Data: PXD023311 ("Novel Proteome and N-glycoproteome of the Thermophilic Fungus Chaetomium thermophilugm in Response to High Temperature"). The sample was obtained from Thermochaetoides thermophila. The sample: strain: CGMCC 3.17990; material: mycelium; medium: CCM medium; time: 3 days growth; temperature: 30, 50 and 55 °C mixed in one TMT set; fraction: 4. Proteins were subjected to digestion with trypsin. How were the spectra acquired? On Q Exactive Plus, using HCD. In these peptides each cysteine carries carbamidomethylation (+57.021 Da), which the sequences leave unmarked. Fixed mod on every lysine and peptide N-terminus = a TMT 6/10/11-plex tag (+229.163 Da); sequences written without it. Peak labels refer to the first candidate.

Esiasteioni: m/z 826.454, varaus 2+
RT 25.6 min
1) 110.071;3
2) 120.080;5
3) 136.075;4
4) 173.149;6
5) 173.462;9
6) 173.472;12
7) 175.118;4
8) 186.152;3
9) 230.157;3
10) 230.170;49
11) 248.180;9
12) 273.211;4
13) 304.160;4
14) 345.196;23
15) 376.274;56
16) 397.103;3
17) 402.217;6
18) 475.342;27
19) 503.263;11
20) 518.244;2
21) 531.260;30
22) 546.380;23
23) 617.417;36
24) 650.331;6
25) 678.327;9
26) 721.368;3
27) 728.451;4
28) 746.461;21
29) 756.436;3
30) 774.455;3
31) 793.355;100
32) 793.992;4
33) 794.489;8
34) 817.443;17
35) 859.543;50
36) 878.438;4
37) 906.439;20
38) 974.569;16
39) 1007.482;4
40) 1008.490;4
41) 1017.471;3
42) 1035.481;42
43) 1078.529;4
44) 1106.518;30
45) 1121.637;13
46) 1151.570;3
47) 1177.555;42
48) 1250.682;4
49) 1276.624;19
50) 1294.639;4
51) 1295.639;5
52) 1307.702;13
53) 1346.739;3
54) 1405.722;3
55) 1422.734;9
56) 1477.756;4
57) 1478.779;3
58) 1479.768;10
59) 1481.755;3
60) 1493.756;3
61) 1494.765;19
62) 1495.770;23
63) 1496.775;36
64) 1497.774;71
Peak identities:
mz,ion
793.36,b5
376.27,y1
859.54,y6
230.17,cleaved tag
1035.48,b7
1177.56,b9
617.42,y4
531.26,b3
1106.52,b8
475.34,y2
345.20,b1
546.38,y3
746.46,y5
906.44,b6
1276.62,b10
817.44,precursor-H2O^2+
974.57,y7
1307.70,y10
1121.64,y8
503.26,a3
678.33,b4
402.22,b2
650.33,a4
120.08,imm(F)
728.45,y5-H2O
1008.49,a7 M+1
1007.48,a7
1078.53,a8
878.44,a6
1250.68,y9
1017.47,b7-H2O
First choice: DGEFDIEAAVK, 0.90
Modifications: only the fixed ones; Monoisotopic mass: 1650.8870 Da; Bonds covered: 10 of 10; Species: Chaetomium thermophilum; Measured neutral mass: 1650.893 Da; Stretches of unproven order: none